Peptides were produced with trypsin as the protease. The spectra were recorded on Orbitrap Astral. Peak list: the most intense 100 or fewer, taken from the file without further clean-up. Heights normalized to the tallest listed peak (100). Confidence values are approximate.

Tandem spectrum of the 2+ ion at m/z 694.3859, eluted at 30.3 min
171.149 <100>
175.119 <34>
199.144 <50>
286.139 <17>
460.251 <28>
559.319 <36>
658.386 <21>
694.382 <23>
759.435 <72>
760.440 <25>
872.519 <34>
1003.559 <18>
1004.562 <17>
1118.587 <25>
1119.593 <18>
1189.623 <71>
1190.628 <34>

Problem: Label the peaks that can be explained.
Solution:
mz,ion
175.12,y1
460.25,y4
559.32,y5
658.39,y6
759.44,y7
872.52,y8
1003.56,y9
1118.59,y10
1189.62,y11
199.14,b2
171.15,a2
694.38,p++
286.14,internal VAD
760.44,y7 13C
1004.56,y9 13C
1119.59,y10 13C
1190.63,y11 13C

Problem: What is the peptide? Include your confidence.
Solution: VVADMLTVVGIDR (0.99)

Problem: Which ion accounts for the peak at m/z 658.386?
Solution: m/z: 658.386 | Ion: y6 | Description: the last 6 residues (VVGIDR), charge 1+

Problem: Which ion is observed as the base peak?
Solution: You are looking at a2 at m/z 171.149, which corresponds to the first 2 residues (VV), charge 1+, minus CO.

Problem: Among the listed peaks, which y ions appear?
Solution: y1, y4, y5, y6, y7, y8, y9, y10 and y11.

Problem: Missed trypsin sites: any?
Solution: No missed cleavages.